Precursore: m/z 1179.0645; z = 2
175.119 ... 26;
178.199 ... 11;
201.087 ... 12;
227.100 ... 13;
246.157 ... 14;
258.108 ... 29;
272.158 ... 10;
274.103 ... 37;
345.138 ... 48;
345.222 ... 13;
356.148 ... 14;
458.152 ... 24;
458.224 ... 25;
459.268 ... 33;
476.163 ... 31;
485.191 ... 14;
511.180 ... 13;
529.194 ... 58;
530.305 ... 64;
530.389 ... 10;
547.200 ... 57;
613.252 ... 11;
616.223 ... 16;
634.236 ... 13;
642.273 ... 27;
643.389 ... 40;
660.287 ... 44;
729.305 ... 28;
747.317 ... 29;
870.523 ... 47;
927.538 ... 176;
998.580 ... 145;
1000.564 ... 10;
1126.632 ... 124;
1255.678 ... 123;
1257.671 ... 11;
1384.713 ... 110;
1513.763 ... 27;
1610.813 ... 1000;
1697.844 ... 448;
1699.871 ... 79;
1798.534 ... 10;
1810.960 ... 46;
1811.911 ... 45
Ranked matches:
1) SDSGEALSPEEEQAGGGLLANVAR, probability 0.99
Calculated monoisotopic mass: 2356.1143 Da
Error: +0.1 ppm
Explained intensity: 90%
Bond coverage: 17 of 23
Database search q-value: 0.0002
From protein: Uncharacterized protein LOC113508696 (LOC113508696, A0A7E5X4Z5)
Position in protein: 612-635
Precursor neutral mass: 2356.114 Da
Residues whose order the peaks leave open: S1-E5, G16-L18
Fragment assignments:
175.119	y1
201.087	int EA
246.157	y2
258.108	int EQ
274.103	int SGE
345.138	int SGEA
345.222	y3
356.148	int PEE
458.152	b5-H2O
459.268	y4
476.163	b5
485.191	int PEEE
529.194	b6-H2O
530.305	y5
547.200	b6
642.273	b7-H2O
643.389	y6
660.287	b7
729.305	b8-H2O
747.317	b8
870.523	y9
927.538	y10
998.580	y11
1126.632	y12
1255.678	y13
1384.713	y14
1513.763	y15
1610.813	y16
1697.844	y17

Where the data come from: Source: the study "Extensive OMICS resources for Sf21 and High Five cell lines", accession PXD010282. The study covers Spodoptera frugiperda and Trichoplusia ni. Recorded for this sample: strain: High Five; material: cells; extract: tryptic peptides, high pH reversed-phase prefractionated; method: MaxQuant Andromeda peak list, HCD FTMS. Proteins were proteolysed with trypsin. Multiply charged fragments may be listed at their singly charged m/z, since the data were charge-deconvoluted.